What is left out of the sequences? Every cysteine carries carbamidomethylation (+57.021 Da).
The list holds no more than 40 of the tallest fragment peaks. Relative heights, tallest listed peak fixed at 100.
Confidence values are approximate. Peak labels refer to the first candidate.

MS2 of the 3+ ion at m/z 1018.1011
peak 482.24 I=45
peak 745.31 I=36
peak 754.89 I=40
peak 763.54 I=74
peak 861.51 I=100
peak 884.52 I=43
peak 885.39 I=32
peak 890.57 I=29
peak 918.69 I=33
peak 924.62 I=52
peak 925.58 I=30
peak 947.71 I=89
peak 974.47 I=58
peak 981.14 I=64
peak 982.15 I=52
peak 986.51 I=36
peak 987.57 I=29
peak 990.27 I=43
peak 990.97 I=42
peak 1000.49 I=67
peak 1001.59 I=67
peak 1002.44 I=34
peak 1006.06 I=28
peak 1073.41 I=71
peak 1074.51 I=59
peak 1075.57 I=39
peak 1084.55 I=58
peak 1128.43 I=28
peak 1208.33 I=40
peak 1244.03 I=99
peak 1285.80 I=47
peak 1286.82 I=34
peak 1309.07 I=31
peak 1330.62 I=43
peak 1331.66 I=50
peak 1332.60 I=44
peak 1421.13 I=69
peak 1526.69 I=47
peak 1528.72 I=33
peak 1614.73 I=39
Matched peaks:
  482.24 y4
  885.39 y7 +QCD
  986.51 y8 +T
  1073.41 y9 +S
  1330.62 y12 +GSL
  1526.69 y14 +PV
  1128.43 y20(2+)
  1208.33 y21(2+) +C
  884.52 b8
  763.54 b13(2+)
  861.51 b15(2+) +PV
  990.27 b18(2+) +GSL
  1285.80 b23(2+)
  987.57 y8 iso1
  1074.51 y9 iso1
What it could be:
1. LVSHEACSPCHCSPVGSLSTQCDSYGR isolated at M+1: likely, 70%

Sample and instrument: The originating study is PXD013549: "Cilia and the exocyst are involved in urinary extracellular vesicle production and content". Species: Canis lupus familiaris. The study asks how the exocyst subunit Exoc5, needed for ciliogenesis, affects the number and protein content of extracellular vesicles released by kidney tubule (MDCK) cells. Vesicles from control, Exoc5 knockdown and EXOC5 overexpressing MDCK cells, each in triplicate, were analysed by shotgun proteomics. Recorded for this sample: strain: MDCK; material: extracellular vesicles from conditioned medium; medium: MEM with 5% exosome-depleted FBS; extract: ultracentrifugation pellet, tryptic digest. Peptides were generated by digestion with trypsin. Instrument of acquisition: LTQ Orbitrap Elite. Fragment tolerance: 0.5 m/z.